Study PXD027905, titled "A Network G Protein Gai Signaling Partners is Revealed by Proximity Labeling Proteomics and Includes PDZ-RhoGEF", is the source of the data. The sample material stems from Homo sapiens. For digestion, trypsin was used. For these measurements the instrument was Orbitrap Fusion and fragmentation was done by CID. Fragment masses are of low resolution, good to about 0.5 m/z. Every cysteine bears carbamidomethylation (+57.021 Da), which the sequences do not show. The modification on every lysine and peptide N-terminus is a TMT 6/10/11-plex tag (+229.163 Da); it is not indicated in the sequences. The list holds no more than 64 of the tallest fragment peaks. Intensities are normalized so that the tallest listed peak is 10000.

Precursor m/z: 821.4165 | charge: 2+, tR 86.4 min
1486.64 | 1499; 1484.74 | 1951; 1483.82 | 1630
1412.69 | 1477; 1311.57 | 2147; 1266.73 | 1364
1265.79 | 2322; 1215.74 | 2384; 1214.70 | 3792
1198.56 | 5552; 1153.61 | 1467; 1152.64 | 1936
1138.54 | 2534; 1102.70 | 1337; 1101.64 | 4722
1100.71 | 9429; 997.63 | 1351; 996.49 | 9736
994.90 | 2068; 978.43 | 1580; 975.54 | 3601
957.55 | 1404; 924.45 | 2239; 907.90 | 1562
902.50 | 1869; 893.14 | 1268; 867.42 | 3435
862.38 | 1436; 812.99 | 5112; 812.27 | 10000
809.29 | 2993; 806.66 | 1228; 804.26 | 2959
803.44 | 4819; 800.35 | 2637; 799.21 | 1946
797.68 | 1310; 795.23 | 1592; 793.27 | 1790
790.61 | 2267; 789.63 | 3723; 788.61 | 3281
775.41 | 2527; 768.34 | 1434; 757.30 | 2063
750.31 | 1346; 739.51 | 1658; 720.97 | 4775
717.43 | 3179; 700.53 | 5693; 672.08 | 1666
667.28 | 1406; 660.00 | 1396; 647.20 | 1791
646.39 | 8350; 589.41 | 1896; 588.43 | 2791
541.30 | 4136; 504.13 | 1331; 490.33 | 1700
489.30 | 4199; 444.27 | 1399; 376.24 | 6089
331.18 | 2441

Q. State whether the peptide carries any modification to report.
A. Modifications to report: none.

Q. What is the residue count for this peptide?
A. 12 residues.

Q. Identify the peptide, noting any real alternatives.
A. {"TLSDESIYNSQR": "secure"}

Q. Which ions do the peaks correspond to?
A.
| m/z | ion |
|---|---|
| 331.18 | b1 |
| 444.27 | b2 |
| 504.13 | y4 |
| 646.39 | b4 |
| 647.20 | b4 13C |
| 667.28 | y5 |
| 775.41 | b5 |
| 812.27 | precursor-H2O++ |
| 862.38 | b6 |
| 867.42 | y7 |
| 957.55 | b7-H2O |
| 975.54 | b7 |
| 978.43 | y8-H2O |
| 996.49 | y8 |
| 997.63 | y8 13C |
| 1138.54 | b8 |
| 1198.56 | y10 |
| 1311.57 | y11 |

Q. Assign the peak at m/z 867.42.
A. For m/z 867.42, the assignment is y7: the last 7 residues (SIYNSQR), charge 1+.

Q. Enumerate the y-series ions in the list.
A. y4, y5, y7, y8, y10 and y11.

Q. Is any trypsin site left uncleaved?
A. None were missed.

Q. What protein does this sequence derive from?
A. Signal-induced proliferation-associated 1-like protein 1 (SIPA1L1, O43166), residues 1583 to 1594.